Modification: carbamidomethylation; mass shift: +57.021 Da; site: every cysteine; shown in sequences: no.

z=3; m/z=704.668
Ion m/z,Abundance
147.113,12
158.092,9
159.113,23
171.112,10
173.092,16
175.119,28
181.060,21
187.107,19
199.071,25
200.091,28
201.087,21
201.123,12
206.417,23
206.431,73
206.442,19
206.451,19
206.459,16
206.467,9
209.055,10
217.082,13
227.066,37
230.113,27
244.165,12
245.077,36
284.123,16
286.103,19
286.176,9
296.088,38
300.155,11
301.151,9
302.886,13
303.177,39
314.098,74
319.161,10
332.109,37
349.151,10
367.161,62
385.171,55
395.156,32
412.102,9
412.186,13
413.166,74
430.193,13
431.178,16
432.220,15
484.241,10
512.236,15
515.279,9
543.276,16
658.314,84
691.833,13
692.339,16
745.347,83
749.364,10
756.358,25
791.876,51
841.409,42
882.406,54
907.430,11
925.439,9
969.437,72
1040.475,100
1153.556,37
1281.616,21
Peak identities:
mz,ion
175.119,y1
303.177,y2
432.220,y3
658.314,y5
745.347,y6
882.406,y7
969.437,y8
1040.475,y9
1153.556,y10
1281.616,y11
691.833,y12++
756.358,y13++
791.876,y14++
841.409,y15++
245.077,b2
332.109,b3
431.178,b4
158.092,y1-NH3
227.066,b2-H2O
314.098,b3-H2O
413.166,b4-H2O
512.236,b5-H2O
217.082,a2
159.113,SV-CO internal
171.112,VA internal
173.092,AE-CO internal
187.107,SV internal
201.087,AE internal
230.113,TQ internal
286.176,SVV internal
300.155,VAE internal
430.193,AETQ internal
692.339,y12++ M+1
Peptide matches:
- EDSVVAETQLASHSPEEQR	99%
Modified residues: none | Calculated monoisotopic mass: 2110.9767 Da | Intensity explained: 64% | Cleavages seen: 16 of 18 | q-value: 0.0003 | Source protein: LIM domain only 7 (Lmo7, A0AAQ4VMW3) | Residues: 800-818 | Stretches of unproven order: E1-D2, P15-E16

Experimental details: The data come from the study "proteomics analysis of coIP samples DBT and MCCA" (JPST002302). Sample from Mus musculus. The sample: genotype: wild type; treatment: IgG control pull-down. Digestion protease: trypsin. MS/MS on Q Exactive, fragmentation by HCD.